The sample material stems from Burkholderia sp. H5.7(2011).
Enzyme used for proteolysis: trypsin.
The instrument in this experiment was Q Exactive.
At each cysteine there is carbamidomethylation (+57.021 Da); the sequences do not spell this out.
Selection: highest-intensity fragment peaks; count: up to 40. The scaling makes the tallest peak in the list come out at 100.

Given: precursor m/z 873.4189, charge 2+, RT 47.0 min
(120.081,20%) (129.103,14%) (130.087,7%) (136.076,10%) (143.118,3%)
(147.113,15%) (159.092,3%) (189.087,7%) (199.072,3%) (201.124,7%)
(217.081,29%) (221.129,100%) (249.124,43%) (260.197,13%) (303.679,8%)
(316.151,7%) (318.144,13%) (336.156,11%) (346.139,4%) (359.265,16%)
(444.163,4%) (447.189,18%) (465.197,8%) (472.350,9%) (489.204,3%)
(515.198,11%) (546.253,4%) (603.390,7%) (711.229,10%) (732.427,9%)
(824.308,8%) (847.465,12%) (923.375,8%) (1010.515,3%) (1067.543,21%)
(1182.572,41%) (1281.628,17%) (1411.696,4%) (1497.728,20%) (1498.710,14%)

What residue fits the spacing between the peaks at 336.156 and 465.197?
The two peaks differ by 129.041; this matches glutamate (E), residue mass 129.043.

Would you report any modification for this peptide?
No modification to report.

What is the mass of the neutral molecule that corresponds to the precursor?
Evaluating 2 × (m/z − 1.00728) gives 1744.823 Da.

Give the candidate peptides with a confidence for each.
TFSEVDGYDEMIVLK (confidence 99%)

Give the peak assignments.
y1 147.113 | y2 260.197 | y3 359.265 | y4 472.350 | y5 603.390 | y6 732.427 | y7 847.465 | y8 1010.515 | y9 1067.543 | y10 1182.572 | y11 1281.628 | y13 1497.728 | b2 249.124 | b3 336.156 | b4 465.197 | y1-H2O 129.103 | y1-NH3 130.087 | b3-H2O 318.144 | b4-H2O 447.189 | b5-H2O 546.253 | a2 221.129 | int. SE-CO 189.087 | int. SE-H2O 199.072 | int. SE 217.081 | int. SEV 316.151 | int. DEMI 489.204 | immonium F 120.081 | immonium Y 136.076